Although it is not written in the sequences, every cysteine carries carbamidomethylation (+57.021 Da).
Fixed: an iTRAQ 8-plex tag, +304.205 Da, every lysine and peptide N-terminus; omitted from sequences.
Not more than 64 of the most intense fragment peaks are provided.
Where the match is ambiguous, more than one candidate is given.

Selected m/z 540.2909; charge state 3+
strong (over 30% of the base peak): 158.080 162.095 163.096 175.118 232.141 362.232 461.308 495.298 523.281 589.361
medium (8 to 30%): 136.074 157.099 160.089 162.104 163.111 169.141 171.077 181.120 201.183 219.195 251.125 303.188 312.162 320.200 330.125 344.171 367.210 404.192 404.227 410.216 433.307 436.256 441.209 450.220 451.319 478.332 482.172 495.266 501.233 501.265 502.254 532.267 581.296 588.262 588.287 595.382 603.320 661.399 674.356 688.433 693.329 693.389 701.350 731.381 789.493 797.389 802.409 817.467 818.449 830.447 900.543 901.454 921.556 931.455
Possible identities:
1. GVQVETISPGDGR, 0.99
Modified residues: only the fixed ones
Chemical formula: C61[13C]7H115N20[15N]O24
Theoretical neutral mass: 1617.8629 Da
Mass error: -7.4 ppm
Intensity explained: 33%
Bonds covered: 10 of 12
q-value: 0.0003
From protein: FKBP prolyl isomerase 1A (A0ABI8AG05)
Precursor neutral mass: 1617.851 Da
Order not shown by the fragments: I7-S8, G10-D11
Identified fragments: 175.118 (y1) | 232.141 (y2) | 251.125 (y5++) | 362.232 (b1) | 404.192 (y4) | 433.307 (a2) | 461.308 (b2) | 501.233 (y5) | 589.361 (b3) | 688.433 (b4) | 701.350 (y7) | 802.409 (y8) | 817.467 (b5) | 931.455 (y9)

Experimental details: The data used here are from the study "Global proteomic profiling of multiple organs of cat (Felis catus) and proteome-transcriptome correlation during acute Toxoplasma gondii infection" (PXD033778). The analysed material came from Felis catus. Tissue lysed in urea/thiourea, trypsin digestion, 8-plex iTRAQ labelling, SCX into 20 fractions, nanoLC on C18, TripleTOF 5600 data-dependent acquisition. Sample conditions: time: 7 days post-infection. The proteins had been digested by trypsin. Instrument for these spectra: TripleTOF 5600.